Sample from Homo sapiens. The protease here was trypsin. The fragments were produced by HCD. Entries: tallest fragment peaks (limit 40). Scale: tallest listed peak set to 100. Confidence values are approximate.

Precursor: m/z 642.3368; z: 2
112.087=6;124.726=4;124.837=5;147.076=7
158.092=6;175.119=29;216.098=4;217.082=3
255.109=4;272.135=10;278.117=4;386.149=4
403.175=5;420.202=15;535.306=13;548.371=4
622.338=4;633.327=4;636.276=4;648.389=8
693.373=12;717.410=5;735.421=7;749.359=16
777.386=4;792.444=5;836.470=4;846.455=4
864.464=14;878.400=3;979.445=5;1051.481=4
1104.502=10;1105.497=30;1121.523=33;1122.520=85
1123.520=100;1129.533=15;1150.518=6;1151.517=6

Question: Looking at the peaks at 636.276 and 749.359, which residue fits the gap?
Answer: With a residue mass of 113.084, leucine or isoleucine (L/I) matches the gap of 113.083.

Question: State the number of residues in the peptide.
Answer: It has 8 residues.

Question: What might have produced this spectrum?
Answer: [+304.2071]-TEISEMNR
Est. probability: 90%

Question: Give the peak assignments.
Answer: 175.119 y1+ | 749.359 y6+ | 420.202 y3+ | 864.464 b5+ | 535.306 b2+ | 272.135 y2-NH3+ | 648.389 b3+ | 735.421 b4+ | 112.087 imm. R-NH3 | 158.092 y1-NH3+ | 403.175 y3-NH3+ | 717.410 b4-H2O+ | 636.276 y5+ | 836.470 a5+ | 846.455 b5-H2O+ | 633.327 precursor-H2O++ | 878.400 y7+

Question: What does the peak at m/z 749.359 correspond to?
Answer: m/z: 749.359 | Ion: y6+ | Description: the last 6 residues (ISEMNR), charge 1+

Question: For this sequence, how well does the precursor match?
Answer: The theoretical value, m/z 642.3329, yields a relative error of +6.1 ppm.

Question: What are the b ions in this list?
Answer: b2, b3, b4 and b5.